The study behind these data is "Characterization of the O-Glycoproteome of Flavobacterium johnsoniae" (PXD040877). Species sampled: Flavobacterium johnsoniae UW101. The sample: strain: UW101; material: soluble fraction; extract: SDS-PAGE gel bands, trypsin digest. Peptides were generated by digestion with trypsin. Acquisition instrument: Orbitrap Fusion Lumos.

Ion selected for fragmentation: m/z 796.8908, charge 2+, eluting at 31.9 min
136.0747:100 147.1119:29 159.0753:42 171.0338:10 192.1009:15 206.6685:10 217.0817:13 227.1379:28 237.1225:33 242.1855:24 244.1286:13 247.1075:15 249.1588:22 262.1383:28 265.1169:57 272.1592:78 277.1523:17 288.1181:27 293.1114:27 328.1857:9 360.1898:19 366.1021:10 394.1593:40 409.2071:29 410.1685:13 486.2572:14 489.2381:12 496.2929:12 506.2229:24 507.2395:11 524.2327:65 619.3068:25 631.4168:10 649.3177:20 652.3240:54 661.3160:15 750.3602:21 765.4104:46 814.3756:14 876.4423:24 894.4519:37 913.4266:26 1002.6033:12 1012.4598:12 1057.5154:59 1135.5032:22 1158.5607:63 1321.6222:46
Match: SAIYTYELKDFDK
ID confidence: 0.99
Calculated monoisotopic mass: 1591.7770 Da
Intensity explained: 74%
Cleavages seen: 11 of 12
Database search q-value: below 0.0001
Neutral mass: 1591.767 Da
Labelled peaks: 136.0747: imm. Y | 147.1119: y1 | 159.0753: b2 | 237.1225: int(YT-CO) | 242.1855: int(LK) | 244.1286: y2-H2O | 247.1075: int(YT-H2O) | 249.1588: int(IY-CO) | 262.1383: y2 | 265.1169: int(YT) | 272.1592: b3 | 277.1523: int(IY) | 293.1114: int(YE) | 394.1593: int(TYE) | 409.2071: y3 | 506.2229: y4-H2O | 507.2395: int(TYEL) | 524.2327: y4 | 652.3240: y5 | 661.3160: y10++ | 765.4104: y6 | 876.4423: y7-H2O | 894.4519: y7 | 1057.5154: y8 | 1158.5607: y9 | 1321.6222: y10